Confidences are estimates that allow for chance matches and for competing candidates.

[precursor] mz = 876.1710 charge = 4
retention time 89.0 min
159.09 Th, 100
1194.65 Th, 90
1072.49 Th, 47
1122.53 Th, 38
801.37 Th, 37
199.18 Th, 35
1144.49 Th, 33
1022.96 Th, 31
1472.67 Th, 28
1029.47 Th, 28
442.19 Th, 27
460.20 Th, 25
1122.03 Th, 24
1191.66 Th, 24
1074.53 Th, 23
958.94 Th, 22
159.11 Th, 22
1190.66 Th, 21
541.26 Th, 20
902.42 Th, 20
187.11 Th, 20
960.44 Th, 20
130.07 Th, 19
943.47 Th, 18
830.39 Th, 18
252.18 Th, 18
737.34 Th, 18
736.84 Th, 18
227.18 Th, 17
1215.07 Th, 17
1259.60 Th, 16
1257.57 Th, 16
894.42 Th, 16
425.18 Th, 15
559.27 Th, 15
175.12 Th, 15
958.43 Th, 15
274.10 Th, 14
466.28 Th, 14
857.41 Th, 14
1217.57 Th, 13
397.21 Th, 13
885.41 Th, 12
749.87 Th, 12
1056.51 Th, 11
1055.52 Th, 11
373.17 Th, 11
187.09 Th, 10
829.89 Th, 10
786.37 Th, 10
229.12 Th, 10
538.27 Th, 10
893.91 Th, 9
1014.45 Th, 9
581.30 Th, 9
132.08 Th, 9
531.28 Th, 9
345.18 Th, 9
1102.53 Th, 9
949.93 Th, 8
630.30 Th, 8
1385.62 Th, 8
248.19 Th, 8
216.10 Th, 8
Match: LITETNC(cam)QLWVVEEQSVSQIDGDFEDYKR, probability 99%
Modifications: carbamidomethylation on C7
Matched intensity: 60%
Bonds covered: 19 of 28
Source protein: ATP-binding cassette sub-family F member 1 (ABCF1, Q8NE71)
Protein positions: 801-829
Organism: Homo sapiens
Residues whose order the peaks leave open: T3-Q8, G22-D23, F24-E25, Y27-K28
Ion assignments: 159.09 is imm. W, 159.11 is int SV-CO, 175.12 is y1, 187.11 is int SV, 199.18 is a2, 216.10 is int TN, 227.18 is b2, 229.12 is int VE, 466.28 is y3, 581.30 is y4, 736.84 is y12^2, 737.34 is y12^2 M+1, 786.37 is y13^2, 829.89 is y14^2, 830.39 is y14^2 M+1, 857.41 is y6, 885.41 is y15-NH3^2, 893.91 is y15^2, 894.42 is y15^2 M+1, 949.93 is y16-NH3^2, 958.43 is y16^2, 958.94 is y16^2 M+1, 960.44 is b8, 1014.45 is y17-NH3^2, 1022.96 is y17^2, 1029.47 is y8, 1055.52 is b9-H2O, 1056.51 is b9-NH3, 1072.49 is y18^2, 1122.03 is y19^2, 1122.53 is y19^2 M+1, 1144.49 is y9, 1215.07 is y20^2, 1257.57 is y10, 1259.60 is b10, 1385.62 is y11, 1472.67 is y12

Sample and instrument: In terms of species, the sample is from Homo sapiens. Enzyme: trypsin. These are HCD spectra.